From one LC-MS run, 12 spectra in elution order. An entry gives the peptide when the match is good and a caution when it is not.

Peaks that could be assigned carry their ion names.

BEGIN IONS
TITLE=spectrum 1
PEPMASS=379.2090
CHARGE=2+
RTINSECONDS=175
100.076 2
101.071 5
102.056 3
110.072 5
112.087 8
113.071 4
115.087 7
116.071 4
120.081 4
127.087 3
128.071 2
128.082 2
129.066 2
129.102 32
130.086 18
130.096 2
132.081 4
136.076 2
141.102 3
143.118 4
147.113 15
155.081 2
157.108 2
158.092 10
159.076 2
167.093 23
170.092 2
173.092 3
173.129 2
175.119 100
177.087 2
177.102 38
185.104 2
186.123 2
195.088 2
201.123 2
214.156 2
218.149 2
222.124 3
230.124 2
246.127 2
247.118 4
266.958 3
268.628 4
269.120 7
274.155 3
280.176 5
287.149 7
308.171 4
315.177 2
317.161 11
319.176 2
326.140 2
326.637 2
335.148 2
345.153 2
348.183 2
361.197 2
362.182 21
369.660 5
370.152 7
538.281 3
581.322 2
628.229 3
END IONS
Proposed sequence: no peptide assigned

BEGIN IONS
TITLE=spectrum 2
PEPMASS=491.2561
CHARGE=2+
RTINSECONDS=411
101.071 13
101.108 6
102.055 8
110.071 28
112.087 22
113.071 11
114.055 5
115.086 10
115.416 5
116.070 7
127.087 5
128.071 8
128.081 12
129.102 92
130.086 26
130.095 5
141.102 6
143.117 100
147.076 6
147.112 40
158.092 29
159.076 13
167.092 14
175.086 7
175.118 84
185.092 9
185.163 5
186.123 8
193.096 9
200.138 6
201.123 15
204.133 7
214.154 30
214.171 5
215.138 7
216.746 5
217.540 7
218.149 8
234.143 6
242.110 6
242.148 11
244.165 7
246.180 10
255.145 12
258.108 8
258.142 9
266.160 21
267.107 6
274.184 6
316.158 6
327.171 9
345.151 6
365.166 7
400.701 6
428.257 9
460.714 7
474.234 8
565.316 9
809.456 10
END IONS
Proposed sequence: no confident match

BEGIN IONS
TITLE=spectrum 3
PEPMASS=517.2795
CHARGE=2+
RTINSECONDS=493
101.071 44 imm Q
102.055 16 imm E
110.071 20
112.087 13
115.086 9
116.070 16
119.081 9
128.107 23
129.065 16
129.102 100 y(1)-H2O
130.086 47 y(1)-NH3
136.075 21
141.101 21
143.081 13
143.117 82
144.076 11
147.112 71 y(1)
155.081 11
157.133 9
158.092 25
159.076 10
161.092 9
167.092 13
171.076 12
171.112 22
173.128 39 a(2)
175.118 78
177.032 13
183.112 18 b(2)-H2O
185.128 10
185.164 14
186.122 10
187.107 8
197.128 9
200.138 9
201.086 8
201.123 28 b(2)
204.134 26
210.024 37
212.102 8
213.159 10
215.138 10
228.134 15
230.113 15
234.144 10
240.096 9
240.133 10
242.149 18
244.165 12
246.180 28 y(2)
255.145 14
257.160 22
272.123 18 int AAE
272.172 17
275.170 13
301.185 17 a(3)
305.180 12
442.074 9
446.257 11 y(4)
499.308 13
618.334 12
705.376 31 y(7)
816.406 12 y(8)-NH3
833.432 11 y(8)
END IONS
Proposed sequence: VTQSTAAEVK, probability 0.95
Precursor mass error: -0.7 ppm
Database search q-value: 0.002

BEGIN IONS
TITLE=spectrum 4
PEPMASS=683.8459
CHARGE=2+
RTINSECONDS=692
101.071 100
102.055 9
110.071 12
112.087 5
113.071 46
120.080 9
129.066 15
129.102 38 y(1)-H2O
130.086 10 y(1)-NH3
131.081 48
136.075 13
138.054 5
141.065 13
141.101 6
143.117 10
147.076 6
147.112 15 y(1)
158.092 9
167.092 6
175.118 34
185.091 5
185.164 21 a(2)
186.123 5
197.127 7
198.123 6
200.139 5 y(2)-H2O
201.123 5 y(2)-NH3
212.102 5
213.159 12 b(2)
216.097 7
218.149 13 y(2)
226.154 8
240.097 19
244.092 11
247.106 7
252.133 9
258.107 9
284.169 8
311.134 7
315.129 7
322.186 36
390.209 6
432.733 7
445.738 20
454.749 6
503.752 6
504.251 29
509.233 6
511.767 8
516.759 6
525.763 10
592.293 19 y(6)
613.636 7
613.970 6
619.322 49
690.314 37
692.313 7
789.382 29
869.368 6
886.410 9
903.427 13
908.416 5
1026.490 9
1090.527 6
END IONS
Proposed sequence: VLTNTM(ox)VTSADAK, probability 0.70; alternatively other, probability 0.30

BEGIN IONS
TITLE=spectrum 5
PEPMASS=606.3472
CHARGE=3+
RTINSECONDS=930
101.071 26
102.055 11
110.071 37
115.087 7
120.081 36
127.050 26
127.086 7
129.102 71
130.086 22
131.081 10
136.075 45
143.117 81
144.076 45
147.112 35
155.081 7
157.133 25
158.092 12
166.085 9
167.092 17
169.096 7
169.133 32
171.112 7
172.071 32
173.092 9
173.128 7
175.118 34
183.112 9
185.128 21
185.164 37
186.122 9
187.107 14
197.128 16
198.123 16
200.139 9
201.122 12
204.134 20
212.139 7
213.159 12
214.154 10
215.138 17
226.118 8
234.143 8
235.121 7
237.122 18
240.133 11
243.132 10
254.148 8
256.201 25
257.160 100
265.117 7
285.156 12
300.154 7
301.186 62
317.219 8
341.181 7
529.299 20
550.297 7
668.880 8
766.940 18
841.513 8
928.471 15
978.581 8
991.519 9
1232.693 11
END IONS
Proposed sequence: no confident match

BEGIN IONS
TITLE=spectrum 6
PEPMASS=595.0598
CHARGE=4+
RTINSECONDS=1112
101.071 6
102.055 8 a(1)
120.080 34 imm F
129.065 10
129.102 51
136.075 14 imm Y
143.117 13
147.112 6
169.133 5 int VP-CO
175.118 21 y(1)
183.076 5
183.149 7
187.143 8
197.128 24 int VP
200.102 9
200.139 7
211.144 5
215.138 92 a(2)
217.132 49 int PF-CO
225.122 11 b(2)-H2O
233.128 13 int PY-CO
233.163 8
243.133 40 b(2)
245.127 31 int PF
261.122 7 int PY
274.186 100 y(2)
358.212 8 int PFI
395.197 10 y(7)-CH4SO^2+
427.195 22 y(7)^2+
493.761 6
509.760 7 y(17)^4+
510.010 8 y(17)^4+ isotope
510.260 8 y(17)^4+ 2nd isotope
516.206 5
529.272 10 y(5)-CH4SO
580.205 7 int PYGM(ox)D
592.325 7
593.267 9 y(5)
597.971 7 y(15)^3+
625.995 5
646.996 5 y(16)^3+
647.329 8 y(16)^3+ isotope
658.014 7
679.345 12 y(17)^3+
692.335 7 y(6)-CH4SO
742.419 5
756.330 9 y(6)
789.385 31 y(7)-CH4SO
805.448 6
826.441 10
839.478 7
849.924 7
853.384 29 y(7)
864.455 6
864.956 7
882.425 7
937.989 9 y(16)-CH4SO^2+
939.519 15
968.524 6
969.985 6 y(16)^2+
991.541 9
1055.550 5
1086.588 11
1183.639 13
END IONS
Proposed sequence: EIVPFIIRPDESKPYGM(ox)DVR, probability 0.90
Precursor mass error: -2.0 ppm
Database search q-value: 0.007

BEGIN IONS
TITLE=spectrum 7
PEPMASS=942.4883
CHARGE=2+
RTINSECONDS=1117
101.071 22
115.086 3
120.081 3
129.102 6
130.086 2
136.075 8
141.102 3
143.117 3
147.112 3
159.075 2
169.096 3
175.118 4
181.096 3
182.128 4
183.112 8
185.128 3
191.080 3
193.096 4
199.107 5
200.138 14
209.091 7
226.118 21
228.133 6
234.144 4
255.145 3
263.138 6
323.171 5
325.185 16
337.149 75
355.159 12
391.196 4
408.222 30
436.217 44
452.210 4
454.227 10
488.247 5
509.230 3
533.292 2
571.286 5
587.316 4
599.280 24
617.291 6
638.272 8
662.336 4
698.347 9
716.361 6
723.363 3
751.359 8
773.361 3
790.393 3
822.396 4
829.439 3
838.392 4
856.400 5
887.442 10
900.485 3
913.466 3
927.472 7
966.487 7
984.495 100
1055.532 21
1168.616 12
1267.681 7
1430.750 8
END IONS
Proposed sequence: unidentified

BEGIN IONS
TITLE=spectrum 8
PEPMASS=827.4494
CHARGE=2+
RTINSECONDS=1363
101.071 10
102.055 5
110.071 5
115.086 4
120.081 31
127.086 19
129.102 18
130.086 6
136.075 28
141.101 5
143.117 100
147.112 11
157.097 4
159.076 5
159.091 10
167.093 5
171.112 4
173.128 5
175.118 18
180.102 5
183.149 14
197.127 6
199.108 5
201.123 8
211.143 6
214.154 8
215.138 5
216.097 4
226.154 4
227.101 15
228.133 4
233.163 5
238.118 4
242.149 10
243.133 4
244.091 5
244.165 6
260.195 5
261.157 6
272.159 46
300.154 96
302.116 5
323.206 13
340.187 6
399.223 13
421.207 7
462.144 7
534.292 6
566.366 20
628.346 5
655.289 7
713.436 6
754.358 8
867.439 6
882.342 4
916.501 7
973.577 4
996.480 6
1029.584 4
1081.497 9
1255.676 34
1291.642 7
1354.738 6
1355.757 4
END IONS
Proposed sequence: unknown

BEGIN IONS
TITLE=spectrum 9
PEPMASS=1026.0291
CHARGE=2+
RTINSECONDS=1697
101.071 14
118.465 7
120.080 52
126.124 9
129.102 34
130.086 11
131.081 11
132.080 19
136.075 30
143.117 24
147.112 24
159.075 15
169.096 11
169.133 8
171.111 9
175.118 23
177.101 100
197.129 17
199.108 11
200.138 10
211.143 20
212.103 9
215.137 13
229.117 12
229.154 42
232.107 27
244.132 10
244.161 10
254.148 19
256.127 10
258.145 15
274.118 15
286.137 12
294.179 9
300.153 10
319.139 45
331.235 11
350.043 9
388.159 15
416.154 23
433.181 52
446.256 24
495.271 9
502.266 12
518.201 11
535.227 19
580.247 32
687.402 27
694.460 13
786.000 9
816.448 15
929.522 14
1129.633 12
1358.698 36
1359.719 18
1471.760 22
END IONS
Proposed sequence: unassigned

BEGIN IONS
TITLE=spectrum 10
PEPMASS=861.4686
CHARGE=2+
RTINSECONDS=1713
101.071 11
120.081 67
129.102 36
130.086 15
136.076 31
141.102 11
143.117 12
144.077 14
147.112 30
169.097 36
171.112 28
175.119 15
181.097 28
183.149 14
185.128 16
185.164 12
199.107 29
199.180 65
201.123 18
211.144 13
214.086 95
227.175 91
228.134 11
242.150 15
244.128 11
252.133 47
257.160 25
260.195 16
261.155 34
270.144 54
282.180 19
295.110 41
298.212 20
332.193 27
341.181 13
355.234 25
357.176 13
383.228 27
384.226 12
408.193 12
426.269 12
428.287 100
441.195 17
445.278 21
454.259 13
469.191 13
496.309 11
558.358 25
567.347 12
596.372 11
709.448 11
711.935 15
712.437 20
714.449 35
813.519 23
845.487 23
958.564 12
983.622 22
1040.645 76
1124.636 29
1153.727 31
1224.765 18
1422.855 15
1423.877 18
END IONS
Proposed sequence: none found
Part of the spectrum fits: LLAPTALGGLVGVLLANK (2+), giving 147.112 -> y(1); 227.175 -> b(2); 261.155 -> y(2); 298.212 -> b(3); 332.193 -> y(3); 445.278 -> y(4); 558.358 -> y(5); 567.347 -> b(6); 714.449 -> y(7); 813.519 -> y(8); 983.622 -> y(10); 1040.645 -> y(11); 1153.727 -> y(12); 1224.765 -> y(13)

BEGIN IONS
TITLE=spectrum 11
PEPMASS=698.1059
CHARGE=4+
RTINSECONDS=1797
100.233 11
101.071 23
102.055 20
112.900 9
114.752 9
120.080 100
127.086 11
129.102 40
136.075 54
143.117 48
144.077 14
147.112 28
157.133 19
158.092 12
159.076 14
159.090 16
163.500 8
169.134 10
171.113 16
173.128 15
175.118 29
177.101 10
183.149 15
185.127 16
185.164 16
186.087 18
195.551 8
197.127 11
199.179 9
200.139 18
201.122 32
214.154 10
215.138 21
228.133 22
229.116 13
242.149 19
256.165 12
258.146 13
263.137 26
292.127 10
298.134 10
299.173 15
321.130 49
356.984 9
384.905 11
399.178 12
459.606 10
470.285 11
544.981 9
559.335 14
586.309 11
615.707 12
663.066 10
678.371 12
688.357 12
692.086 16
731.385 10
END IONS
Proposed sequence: no confident match

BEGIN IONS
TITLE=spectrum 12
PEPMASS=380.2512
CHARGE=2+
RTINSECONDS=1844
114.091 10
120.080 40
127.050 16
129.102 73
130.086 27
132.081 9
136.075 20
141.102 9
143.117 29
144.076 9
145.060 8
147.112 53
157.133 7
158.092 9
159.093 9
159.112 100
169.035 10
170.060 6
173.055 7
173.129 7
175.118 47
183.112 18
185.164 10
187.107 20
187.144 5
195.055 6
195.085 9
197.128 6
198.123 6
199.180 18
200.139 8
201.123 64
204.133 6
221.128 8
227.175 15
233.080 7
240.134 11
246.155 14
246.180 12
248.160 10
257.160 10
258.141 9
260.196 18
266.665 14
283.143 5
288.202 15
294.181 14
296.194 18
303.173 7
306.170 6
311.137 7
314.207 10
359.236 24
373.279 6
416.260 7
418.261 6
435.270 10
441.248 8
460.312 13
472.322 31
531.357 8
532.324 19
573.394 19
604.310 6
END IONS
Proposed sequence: unidentified

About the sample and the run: The digest was prepared with trypsin. The mass spectrometer used was Q Exactive HF, with HCD as the fragmentation method.